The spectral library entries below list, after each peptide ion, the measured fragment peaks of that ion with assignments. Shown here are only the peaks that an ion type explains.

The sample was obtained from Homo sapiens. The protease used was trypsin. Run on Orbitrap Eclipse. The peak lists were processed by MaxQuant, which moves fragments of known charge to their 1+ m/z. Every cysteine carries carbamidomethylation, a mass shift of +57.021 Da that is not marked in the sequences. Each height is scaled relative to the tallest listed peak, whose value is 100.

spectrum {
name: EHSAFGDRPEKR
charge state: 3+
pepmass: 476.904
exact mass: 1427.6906
175.119, 7 y1
249.098, 18 b2-H2O
267.108, 11 b2
303.215, 11 y2
336.130, 6 b3-H2O
343.209, 6 y5++
407.169, 2 b4-H2O
433.891, 8 y11+++
529.307, 3 y4
1004.518, 10 y8
1075.564, 21 y9
1144.583, 6 y10-H2O
1162.595, 100 y10
1281.646, 7 y11-H2O
1428.698, 9 precursor
}
Chance of being right: 99%

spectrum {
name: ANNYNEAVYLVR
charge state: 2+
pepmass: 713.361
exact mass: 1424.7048
175.117, 23 y1
186.086, 32 b2
300.130, 32 b3
720.437, 36 y6
849.478, 41 y7
963.526, 100 y8
}
Chance of being right: 99%